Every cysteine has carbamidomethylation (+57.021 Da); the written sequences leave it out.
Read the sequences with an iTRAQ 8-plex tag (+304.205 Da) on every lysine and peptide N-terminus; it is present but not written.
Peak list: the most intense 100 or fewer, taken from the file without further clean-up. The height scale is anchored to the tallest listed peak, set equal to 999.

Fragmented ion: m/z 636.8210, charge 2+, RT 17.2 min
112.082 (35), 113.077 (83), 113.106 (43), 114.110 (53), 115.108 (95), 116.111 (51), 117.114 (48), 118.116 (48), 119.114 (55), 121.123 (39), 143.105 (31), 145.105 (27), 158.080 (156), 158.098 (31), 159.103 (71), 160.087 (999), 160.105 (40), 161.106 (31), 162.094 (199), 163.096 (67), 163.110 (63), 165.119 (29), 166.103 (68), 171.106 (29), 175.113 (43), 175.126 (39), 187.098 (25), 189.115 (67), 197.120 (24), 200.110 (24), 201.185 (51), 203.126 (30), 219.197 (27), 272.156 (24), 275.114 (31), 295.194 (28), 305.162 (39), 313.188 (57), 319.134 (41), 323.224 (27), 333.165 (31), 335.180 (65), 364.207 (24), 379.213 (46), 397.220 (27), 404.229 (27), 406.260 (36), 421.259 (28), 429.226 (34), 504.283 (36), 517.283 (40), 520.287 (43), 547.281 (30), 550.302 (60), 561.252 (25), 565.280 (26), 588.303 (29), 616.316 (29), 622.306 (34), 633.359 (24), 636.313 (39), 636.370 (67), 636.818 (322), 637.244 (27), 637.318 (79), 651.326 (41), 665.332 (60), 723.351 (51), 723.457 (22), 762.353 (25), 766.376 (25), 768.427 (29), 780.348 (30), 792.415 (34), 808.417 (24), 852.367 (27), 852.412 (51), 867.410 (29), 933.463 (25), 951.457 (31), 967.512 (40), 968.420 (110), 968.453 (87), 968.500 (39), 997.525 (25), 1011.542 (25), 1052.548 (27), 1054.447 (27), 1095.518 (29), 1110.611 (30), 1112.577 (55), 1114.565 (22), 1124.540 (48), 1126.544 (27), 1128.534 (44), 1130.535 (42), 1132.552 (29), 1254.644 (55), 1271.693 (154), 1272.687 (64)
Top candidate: TSDDEVFR [strong, 90%]
Theoretical neutral mass: 1271.6300 Da
Error: -2.0 ppm
Share of listed intensity explained: 15%
Backbone bonds with an ion: 6 of 7
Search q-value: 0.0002
Protein: Carboxypeptidase D (Cpd, O89001)
Position in protein: 281-288
Measured neutral mass: 1271.627 Da
Order not shown by the fragments: F7-R8
Matched peaks:
mz,ion
421.259,y(3)+
550.302,y(4)+
665.332,y(5)+
333.165,y(5)++
780.348,y(6)+
406.260,b(1)+
723.351,b(4)+
951.457,b(6)+
305.162,y(2)-NH3+
404.229,y(3)-NH3+
762.353,y(6)-H2O+
933.463,b(6)-H2O+
113.106,tag reporter
114.110,tag reporter
115.108,tag reporter
116.111,tag reporter
117.114,tag reporter
118.116,tag reporter
119.114,tag reporter
121.123,tag reporter

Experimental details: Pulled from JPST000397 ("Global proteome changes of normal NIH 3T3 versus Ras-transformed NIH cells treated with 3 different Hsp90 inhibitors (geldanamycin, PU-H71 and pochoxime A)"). Source organism: Mus musculus. The digest was prepared with trypsin. Mass spectrometer: TripleTOF 5600.